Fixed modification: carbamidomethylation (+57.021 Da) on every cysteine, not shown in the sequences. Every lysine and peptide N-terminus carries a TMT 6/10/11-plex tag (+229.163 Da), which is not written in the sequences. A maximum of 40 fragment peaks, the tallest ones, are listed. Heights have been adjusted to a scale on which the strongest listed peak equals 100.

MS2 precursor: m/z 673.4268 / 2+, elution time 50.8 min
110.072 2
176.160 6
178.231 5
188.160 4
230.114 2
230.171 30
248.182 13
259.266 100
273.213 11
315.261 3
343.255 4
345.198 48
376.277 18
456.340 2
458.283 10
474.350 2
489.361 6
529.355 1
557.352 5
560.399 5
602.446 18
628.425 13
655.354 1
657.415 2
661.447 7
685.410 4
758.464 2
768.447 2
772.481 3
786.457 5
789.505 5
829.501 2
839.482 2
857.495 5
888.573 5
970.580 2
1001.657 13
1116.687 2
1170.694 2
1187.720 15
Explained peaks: 376.28 y1+ | 489.36 y2+ | 560.40 y3+ | 661.45 y4+ | 789.51 y5+ | 888.57 y6+ | 1001.66 y7+ | 345.20 b1+ | 458.28 b2+ | 557.35 b3+ | 685.41 b4+ | 786.46 b5+ | 857.50 b6+ | 970.58 b7+ | 772.48 y5-NH3+ | 768.45 b5-H2O+ | 839.48 b6-H2O+ | 529.36 a3+ | 657.42 a4+ | 758.46 a5+ | 829.50 a6+ | 230.17 intact tag
Assignment: N(+0.98)IVQTAIK
How sure: firm, 99%
Mods: deamidation on N1
Calculated mass: 1344.8382 Da
Precursor mass error: +0.6 ppm
Matched intensity: 48%
Bond coverage: 7 of 7
Source protein: Glucose 1-dehydrogenase (gdh, P12310)
Position in protein: 74-81
Taxon: Bacillus subtilis
Observed mass: 1344.839 Da
Stretches of unproven order: none

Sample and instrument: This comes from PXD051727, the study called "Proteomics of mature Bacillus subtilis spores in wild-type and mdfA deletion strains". This one is from Bacillus subtilis PY79. Conditions of this sample: strain: PY79; material: mature spores; extract: high pH reversed-phase peptide fraction; fraction: 4. The protein sample was treated with trypsin for digestion. Acquisition instrument: Orbitrap Fusion.